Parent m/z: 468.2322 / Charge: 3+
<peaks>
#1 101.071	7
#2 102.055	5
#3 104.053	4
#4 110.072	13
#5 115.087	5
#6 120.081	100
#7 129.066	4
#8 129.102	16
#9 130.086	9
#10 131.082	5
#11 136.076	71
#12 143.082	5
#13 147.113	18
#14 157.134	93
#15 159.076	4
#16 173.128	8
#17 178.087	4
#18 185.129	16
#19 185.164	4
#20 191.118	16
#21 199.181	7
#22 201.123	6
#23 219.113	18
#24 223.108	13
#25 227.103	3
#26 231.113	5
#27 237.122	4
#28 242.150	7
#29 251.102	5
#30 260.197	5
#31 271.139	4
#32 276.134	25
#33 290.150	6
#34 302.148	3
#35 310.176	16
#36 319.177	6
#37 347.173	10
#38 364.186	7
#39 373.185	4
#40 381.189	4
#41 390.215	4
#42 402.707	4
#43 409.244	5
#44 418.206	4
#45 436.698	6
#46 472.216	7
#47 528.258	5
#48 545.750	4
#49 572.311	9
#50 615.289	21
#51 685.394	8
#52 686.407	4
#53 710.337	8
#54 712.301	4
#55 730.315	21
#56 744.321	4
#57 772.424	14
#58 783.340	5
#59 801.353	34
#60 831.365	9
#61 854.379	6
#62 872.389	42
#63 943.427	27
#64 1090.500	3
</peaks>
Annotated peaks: {"147.113": "y1", "381.189": "y3", "528.258": "y4", "615.289": "y5", "730.315": "y6", "801.353": "y7", "872.389": "y8", "436.698": "y8 2+", "943.427": "y9", "472.216": "y9 2+", "1090.500": "y10", "545.750": "y10 2+", "185.129": "b2", "242.150": "b3", "129.102": "y1-H2O", "130.086": "y1-NH3", "712.301": "y6-H2O", "783.340": "y7-H2O", "854.379": "y8-H2O", "157.134": "a2", "101.071": "int(GA-CO)", "115.087": "int(AA-CO)", "129.066": "int(GA)", "143.082": "int(AA)", "191.118": "int(AF-CO)", "219.113": "int(AF)", "276.134": "int(GAF)", "290.150": "int(AFA)", "347.173": "int(GAFA)", "110.072": "immonium H", "120.081": "immonium F"}
Hits:
1. AIGAFAAADSFD(-18.01)HK (confidence 0.85)
Calculated mass: 1401.6677 Da
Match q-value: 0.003
From protein: Parvalbumin alpha (Pvalb, P32848)
Position in protein: 15-28
Taxon: Mus musculus
Order not fixed by the main ion series: A1-I2, D12-H13

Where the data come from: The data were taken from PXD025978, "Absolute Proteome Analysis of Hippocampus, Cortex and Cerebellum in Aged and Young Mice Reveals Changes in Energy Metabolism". The sample was obtained from Mus musculus. The sample: strain: C57BL/10J; extract: SDS lysate, MED FASP LysC and trypsin digest. The proteins underwent trypsin digestion. Mass spectrometer Q Exactive HF, fragmentation HCD.